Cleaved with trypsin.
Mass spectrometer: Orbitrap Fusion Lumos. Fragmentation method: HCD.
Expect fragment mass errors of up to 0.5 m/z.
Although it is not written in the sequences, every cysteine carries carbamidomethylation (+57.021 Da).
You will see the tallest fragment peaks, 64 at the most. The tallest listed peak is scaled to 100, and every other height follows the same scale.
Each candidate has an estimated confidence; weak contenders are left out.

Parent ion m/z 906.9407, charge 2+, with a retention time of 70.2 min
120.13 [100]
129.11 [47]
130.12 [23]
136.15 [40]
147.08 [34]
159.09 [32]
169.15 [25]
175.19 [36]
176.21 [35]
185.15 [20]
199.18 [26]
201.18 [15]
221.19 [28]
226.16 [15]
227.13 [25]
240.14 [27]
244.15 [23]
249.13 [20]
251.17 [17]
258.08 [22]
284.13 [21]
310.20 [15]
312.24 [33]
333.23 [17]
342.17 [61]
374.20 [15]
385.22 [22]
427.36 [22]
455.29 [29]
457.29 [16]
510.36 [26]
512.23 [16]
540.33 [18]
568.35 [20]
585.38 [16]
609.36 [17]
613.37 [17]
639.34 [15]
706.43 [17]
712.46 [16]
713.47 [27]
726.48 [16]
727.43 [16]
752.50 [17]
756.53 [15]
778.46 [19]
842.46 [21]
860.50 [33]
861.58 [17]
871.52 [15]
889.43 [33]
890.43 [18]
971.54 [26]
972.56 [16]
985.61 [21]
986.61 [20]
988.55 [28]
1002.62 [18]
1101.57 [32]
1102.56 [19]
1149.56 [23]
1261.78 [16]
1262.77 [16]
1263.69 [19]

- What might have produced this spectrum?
  EQPEDIIQFGAQYFK
Confidence: very strong, 99%

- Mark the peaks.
  120.13 -> F immonium | 129.11 -> y(1)-H2O | 136.15 -> Y immonium | 147.08 -> y(1) | 860.50 -> y(7) | 1101.57 -> y(9) | 988.55 -> y(8) | 240.14 -> b(2)-H2O | 713.47 -> y(6) | 971.54 -> y(8)-NH3 | 258.08 -> b(2) | 842.46 -> y(14)(2+) or y(7)-H2O | 568.35 -> y(4)-NH3 | 1102.56 -> y(9) M+1 | 778.46 -> y(13)(2+) | 861.58 -> y(7) M+1 | 712.46 -> b(6) | 457.29 -> y(3) | 972.56 -> y(8)-NH3 M+1 | 585.38 -> y(4) | 639.34 -> y(5)-NH3